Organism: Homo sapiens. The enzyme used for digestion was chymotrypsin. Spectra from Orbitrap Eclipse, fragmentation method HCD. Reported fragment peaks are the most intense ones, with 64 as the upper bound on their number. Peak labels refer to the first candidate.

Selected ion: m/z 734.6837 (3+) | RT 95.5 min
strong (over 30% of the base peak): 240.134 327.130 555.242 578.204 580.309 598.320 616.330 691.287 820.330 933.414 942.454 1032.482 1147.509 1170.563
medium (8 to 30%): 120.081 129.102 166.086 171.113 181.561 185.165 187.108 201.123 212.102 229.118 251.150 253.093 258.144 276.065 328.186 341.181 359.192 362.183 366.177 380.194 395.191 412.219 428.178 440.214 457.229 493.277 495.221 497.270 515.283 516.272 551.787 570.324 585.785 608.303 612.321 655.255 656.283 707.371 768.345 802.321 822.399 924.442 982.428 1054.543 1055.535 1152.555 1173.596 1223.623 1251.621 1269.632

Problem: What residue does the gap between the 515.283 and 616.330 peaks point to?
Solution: For a gap of 101.047, the match is threonine (T), with residue mass 101.048.

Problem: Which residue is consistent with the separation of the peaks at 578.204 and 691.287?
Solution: That is a gap of 113.083, so it matches leucine or isoleucine (L/I) (residue mass 113.084).

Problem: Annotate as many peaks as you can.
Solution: [(166.086, "y1"), (578.204, "y4"), (691.287, "y5"), (820.330, "y6"), (933.414, "y7"), (1032.482, "y8"), (1147.509, "y9"), (258.144, "b2"), (515.283, "b5"), (616.330, "b6"), (942.454, "b9"), (1055.535, "b10"), (1170.563, "b11"), (585.785, "b11++"), (1269.632, "b12"), (802.321, "y6-H2O"), (240.134, "b2-H2O"), (497.270, "b5-H2O"), (598.320, "b6-H2O"), (924.442, "b9-H2O"), (1152.555, "b11-H2O"), (1251.621, "b12-H2O"), (171.113, "int GL"), (201.123, "int DI-CO"), (212.102, "int PN"), (229.118, "int DI"), (251.150, "int LH"), (253.093, "int HD"), (276.065, "int DC(+57.02)"), (327.130, "int PND"), (328.186, "int IDV"), (359.192, "int SGLT"), (362.183, "int ELH-H2O"), (366.177, "int LHD"), (380.194, "int ELH"), (428.178, "int TPND"), (440.214, "int PNDI"), (457.229, "int DVIE"), (493.277, "int IELH"), (495.221, "int ELHD"), (555.242, "int PNDID"), (120.081, "Imm-F")]

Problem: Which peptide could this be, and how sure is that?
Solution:
  EKSGLTPNDIDVIELHDC(+57.02)F [99%]

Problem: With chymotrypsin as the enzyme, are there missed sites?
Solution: 2 skipped, after L5 and L15.

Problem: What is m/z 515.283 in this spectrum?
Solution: m/z 515.283: b5, the first 5 residues (EKSGL), charge 1+.

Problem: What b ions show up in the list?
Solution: b2, b5, b6, b9, b10, b11 and b12.